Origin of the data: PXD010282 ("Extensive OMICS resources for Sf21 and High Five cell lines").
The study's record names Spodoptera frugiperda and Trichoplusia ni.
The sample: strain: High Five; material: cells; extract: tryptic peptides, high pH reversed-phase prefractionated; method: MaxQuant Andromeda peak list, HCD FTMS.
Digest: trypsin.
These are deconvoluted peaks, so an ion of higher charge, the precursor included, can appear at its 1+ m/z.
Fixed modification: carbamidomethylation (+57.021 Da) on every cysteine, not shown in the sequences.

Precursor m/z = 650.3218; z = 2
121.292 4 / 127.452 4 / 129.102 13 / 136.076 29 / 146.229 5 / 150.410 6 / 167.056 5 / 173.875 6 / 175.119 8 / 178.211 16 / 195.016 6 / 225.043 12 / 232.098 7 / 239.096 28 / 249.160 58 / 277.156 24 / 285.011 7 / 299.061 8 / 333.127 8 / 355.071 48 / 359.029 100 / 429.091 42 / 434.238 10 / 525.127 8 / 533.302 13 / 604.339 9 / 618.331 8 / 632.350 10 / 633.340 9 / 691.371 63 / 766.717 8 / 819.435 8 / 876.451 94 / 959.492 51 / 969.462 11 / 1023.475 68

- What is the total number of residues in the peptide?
  It has 12 residues.

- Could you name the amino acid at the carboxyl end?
  Arginine, symbol R.

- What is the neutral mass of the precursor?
  From (m/z − 1.00728) × 2 we get 1298.629 Da.

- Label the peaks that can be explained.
  y1+ +R at 175.12 | y4+ +STA at 434.24 | y5+ +V at 533.30 | y6+ +A at 604.34 | y7+ +S at 691.37 | y8+ +Q at 819.44 | y9+ +G at 876.45 | y10+ +M[+15.9949] at 1023.48 | b2+ +YI at 277.16 | y10-CH4SO+ at 959.49 | a2+ at 249.16 | imm(Y) at 136.08

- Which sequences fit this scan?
  - YIM[+15.9949]GQSAVSTAR [0.99]

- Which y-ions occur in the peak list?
  y1, y4, y5, y6, y7, y8, y9 and y10.

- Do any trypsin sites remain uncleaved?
  Zero missed sites.

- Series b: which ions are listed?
  b2.